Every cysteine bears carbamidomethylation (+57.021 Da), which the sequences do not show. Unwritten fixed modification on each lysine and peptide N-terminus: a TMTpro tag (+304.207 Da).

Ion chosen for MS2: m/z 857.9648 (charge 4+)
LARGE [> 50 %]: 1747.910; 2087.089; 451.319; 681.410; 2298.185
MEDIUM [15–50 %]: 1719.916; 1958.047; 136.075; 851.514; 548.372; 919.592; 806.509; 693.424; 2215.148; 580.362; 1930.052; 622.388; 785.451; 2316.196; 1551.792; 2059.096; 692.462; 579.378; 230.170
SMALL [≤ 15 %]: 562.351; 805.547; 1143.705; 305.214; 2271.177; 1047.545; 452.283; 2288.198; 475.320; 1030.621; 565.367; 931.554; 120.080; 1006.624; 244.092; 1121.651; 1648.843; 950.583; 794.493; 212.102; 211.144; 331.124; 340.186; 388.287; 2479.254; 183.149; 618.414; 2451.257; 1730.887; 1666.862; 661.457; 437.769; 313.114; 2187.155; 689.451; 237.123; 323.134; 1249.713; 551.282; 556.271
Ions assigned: 451.319 is y1; 580.362 is y2; 681.410 is y3; 794.493 is y4; 851.514 is y5; 950.583 is y6; 475.320 is b2; 622.388 is b3; 785.451 is b4; 1047.545 is b6; 1551.792 is b10; 1648.843 is b11; 1747.910 is b12; 1958.047 is b14; 2087.089 is b15; 2215.148 is b16; 2316.196 is b17; 2479.254 is b18; 562.351 is y2-H2O; 1730.887 is b12-NH3; 2298.185 is b17-H2O; 1719.916 is a12; 1930.052 is a14; 2059.096 is a15; 2187.155 is a16; 2288.198 is a17; 2451.257 is a18; 183.149 is internal PL-CO; 211.144 is internal PL; 340.186 is internal PLE; 120.080 is immonium F; 136.075 is immonium Y; 305.214 is whole tag
Matches:
1) GLFYFDNSFRPVPLEQTYVGITEK: 99%
Modified residues: only the fixed ones | Intensity explained: 69% | Backbone bonds with an ion: 17 of 23 | From protein: U5 small nuclear ribonucleoprotein 200 kDa helicase (Snrnp200, Q6P4T2) | Taxon: Mus musculus | Stretches of unproven order: G1-L2, F5-D6, N7-R10, P13-L14
Likely also present: FIQLLSDQSDQSVLIQK, 3+, precursor 857.49. Ions: 565.367 is b2; 579.378 is y2; 692.462 is y3; 693.424 is b3; 805.547 is y4; 806.509 is b4; 919.592 is b5; 1006.624 is b6; 1121.651 is b7; 1249.713 is b8; 1666.862 is b12

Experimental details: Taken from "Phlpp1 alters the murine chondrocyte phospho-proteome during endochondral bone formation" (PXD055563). Source organism: Mus musculus. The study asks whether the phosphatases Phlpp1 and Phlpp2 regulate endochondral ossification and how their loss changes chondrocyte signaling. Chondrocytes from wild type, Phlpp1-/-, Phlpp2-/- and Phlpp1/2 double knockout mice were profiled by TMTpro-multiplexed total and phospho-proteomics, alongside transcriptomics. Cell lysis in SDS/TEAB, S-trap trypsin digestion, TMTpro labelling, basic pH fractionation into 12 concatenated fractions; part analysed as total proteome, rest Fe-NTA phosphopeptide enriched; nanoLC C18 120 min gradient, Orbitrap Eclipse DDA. Conditions of this sample: material: chondrocytes; extract: total protein (unenriched); fraction: 05. The proteins underwent trypsin digestion.